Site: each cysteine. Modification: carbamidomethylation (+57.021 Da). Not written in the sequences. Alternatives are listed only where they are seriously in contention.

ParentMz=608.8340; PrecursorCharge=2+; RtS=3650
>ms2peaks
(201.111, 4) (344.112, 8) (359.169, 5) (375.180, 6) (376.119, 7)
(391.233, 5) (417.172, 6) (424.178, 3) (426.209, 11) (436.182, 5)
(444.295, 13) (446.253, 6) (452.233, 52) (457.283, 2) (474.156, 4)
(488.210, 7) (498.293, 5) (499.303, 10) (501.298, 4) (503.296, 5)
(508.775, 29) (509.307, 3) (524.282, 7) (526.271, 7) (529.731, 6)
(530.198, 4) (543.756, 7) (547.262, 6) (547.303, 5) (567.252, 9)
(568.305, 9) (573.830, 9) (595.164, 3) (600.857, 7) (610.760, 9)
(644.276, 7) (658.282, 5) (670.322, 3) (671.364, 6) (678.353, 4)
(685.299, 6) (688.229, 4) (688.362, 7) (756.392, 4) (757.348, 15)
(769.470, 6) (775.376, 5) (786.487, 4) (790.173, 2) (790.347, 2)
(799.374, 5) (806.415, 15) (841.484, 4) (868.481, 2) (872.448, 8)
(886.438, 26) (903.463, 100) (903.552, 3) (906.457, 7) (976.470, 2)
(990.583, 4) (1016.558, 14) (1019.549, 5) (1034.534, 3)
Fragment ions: y8^2 at 452.233; y9^2 at 508.775; y5 at 547.303; PQMSEA internal at 644.276; y6 at 678.353; y7 at 806.415; b8 at 886.438; y8 at 903.463; y9 at 1016.558
Peptide call: VTLPQMSEALK (0.99)
Calculated monoisotopic mass: 1215.6533 Da | Mass error: +0.1 ppm | Taxon: Flavobacterium johnsoniae | Neutral mass: 1215.653 Da | Termini: one end was not made by the enzyme | Residues the ladder does not order: V1-T2, S7-E8, A9-K11

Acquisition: The sample is from Flavobacterium johnsoniae. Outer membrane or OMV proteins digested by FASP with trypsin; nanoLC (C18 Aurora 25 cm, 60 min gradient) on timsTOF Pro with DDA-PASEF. Sample conditions: medium: CYE medium. Peptides were generated by digestion with trypsin. Spectra from timsTOF Pro.